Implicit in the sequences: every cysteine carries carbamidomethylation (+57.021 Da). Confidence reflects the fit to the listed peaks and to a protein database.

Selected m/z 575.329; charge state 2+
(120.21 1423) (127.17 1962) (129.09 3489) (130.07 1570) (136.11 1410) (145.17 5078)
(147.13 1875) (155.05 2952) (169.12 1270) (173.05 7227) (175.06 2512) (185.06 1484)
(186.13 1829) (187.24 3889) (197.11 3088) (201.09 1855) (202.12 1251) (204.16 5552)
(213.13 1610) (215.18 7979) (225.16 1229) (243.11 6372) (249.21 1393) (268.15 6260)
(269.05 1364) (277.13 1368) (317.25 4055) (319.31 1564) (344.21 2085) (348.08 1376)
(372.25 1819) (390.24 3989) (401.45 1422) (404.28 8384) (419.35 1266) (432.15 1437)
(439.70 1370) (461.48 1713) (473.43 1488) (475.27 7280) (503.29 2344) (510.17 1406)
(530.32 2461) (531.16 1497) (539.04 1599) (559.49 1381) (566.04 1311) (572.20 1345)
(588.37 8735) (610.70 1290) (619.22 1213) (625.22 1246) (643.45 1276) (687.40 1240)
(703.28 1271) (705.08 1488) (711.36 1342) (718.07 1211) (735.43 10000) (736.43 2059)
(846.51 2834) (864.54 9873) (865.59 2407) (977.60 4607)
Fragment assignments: 120.21 immonium F, 129.09 y_1-H2O, 145.17 a_2, 147.13 y_1, 155.05 b_2-H2O, 173.05 b_2, 186.13 y_2-H2O, 204.16 y_2, 268.15 b_3-H2O, 317.25 y_3, 404.28 y_4, 475.27 y_5, 588.37 y_6, 735.43 y_7, 736.43 y_7 13C, 846.51 y_8-H2O, 864.54 y_8, 865.59 y_8 13C, 977.60 y_9
Proposed peptides:
1) ATLEFLASLGK (99%)
Theoretical neutral mass: 1148.6441 Da
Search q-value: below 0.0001
From protein: 3-hydroxybutyryl-CoA dehydrogenase (MSMEG_4116, A0QZR0)
Residues: 172-182
Protein's organism: Mycolicibacterium smegmatis
Observed mass: 1148.643 Da

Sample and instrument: The biological material was derived from Mycolicibacterium smegmatis. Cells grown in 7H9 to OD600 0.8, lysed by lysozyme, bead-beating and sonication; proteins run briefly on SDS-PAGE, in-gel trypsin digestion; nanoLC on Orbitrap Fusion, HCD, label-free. Digested with trypsin. Instrument used: Orbitrap Fusion. Fragment masses are of low resolution, good to about 0.5 m/z.